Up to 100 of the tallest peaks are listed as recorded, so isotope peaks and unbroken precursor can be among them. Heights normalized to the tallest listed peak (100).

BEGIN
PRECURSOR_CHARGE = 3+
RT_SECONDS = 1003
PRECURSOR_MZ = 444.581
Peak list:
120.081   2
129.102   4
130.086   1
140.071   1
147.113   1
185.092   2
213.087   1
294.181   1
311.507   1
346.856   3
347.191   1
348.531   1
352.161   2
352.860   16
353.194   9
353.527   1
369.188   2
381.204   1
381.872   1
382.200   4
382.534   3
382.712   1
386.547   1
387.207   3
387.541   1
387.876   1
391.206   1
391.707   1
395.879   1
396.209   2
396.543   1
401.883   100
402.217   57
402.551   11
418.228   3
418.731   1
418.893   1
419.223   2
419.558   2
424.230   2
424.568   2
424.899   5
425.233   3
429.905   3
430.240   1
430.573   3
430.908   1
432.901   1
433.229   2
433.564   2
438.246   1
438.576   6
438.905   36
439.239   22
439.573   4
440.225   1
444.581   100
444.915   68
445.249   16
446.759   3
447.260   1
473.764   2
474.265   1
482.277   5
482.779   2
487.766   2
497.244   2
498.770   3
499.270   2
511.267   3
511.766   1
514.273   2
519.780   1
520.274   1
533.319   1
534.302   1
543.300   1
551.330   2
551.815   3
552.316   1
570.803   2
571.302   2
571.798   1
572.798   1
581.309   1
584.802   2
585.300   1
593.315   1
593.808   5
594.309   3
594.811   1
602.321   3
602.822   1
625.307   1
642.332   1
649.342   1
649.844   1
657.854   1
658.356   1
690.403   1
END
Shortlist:
1. [Gln->pyro-Glu]-QTRAGQRTRFK | almost certain
Chemical formula: C56H94N22O16
Intensity explained: 52%
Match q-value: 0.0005
Protein match: Small ribosomal subunit protein uS5 (LOC113507345, A0A7E5WYR8)
Location: 105-115
Protein's organism: Trichoplusia ni
Peak annotations: Imm-F = 120.081 | y1-H2O = 129.102 | y1-NH3 = 130.086 | y1 = 147.113 | a2 = 185.092 | b2 = 213.087 | y2 = 294.181 | b3-NH3 = 352.161 | b3 = 369.188 | b7-H2O^2 = 382.200 | b7^2 = 391.206 | b7^2+i = 391.707 | y7-NH3^2 = 438.246 | precursor-H2O^3 = 438.576 | precursor-NH3^3 = 438.905 | precursor-NH3^3+i = 439.239 | precursor-NH3^3+2i = 439.573 | b4 = 440.225 | precursor^3 = 444.581 | precursor^3+i = 444.915 | precursor^3+2i = 445.249 | y7^2 = 446.759 | y7^2+i = 447.260 | y8-NH3^2 = 473.764 | y8-NH3^2+i = 474.265 | y8^2 = 482.277 | y8^2+i = 482.779 | b5 = 497.244 | b9-NH3^2 = 511.267 | b9-NH3^2+i = 511.766 | b9^2 = 519.780 | y4-H2O = 533.319 | y4-NH3 = 534.302 | y4 = 551.330 | y9-NH3^2 = 551.815 | y9-NH3^2+i = 552.316 | b10-NH3^2 = 584.802 | b10-NH3^2+i = 585.300 | b10^2 = 593.315 | b6 = 625.307 | y5-NH3 = 690.403

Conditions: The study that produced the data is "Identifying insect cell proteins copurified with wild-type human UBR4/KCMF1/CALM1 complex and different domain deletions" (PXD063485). Sample from Trichoplusia ni. Sample conditions: strain: High Five cells; material: purified recombinant human UBR4/KCMF1/CALM1 complex with copurified insect proteins; extract: HisTrap affinity and size-exclusion purification. Proteins were digested with trypsin. Peptides were fragmented with HCD and the spectra were recorded on Orbitrap Exploris 480.